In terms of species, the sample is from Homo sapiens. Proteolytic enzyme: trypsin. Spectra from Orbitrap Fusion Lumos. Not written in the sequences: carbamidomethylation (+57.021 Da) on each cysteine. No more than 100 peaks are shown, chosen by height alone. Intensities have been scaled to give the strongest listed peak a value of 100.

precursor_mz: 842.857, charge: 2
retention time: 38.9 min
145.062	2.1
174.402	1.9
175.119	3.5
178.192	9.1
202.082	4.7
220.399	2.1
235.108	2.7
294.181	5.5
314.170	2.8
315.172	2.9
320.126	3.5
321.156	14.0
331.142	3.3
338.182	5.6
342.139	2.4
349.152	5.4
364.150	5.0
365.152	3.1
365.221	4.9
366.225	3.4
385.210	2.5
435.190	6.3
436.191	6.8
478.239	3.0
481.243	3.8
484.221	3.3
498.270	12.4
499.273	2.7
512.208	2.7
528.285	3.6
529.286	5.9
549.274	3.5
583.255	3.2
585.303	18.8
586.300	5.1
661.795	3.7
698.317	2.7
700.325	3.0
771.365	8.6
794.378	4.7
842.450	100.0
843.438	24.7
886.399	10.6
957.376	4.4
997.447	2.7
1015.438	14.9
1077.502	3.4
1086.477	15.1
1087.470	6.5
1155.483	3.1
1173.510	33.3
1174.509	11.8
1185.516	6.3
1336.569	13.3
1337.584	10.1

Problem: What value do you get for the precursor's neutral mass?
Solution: 1683.699 Da, the result of (m/z minus 1.00728) times 2.

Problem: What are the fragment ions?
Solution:
b2 145.062
y1 175.119
b3 202.082
a4 321.156
b4-H2O 331.142
b4 349.152
y8-NH3^2 435.190
y4-NH3 481.243
a5 484.221
y4 498.270
y4 M+1 499.273
b5 512.208
y5 585.303
y6 700.325
y7 771.365
y8 886.399
y9 1015.438
y10 1086.477
y10 M+1 1087.470
y11-H2O 1155.483
y11 1173.510
y11 M+1 1174.509
y12 1336.569
y12 M+1 1337.584

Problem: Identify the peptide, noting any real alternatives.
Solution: SGGFYSAEDADSPPER, 99%